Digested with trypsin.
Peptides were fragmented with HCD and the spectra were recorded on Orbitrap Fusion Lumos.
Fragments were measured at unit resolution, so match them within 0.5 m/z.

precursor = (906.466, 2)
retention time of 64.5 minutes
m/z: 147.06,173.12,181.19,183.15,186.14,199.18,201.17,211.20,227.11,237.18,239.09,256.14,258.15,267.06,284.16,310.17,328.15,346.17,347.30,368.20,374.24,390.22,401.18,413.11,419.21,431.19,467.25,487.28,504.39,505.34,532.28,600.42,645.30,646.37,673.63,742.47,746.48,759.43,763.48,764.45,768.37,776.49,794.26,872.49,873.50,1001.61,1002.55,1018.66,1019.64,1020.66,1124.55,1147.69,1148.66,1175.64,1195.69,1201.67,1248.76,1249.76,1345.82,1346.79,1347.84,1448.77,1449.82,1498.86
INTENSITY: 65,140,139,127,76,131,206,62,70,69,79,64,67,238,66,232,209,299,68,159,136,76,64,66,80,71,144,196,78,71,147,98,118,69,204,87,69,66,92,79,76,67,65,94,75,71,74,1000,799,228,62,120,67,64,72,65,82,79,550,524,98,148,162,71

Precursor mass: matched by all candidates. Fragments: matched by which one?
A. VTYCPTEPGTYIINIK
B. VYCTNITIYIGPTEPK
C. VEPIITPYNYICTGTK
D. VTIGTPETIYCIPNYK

Best fit: A
Matches among the b and y ions: 14 for A, 4 for B, 1 for C and 4 for D.

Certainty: 99%
Matched peaks:
ion	m/z
y1 +K	147.06
y3 +NI	374.24
y4 +I	487.28
y5 +I	600.42
y6 +Y	763.48
y9 +PGT	1018.66
y10 +E	1147.69
y11 +T	1248.76
y12 +P	1345.82
y12²⁺	673.63
y13 +C	1448.77
b2 +VT	201.17
b4 +YC	467.25
b7 +PTE	794.26
y6-NH3	746.48
y9-NH3	1001.61
b2-H2O	183.15
b3-H2O	346.17
b7-H2O	776.49
a2	173.12
y9 isotope	1019.64
y10 isotope	1148.66
y11 isotope	1249.76
y12 isotope	1346.79
y13 isotope	1449.82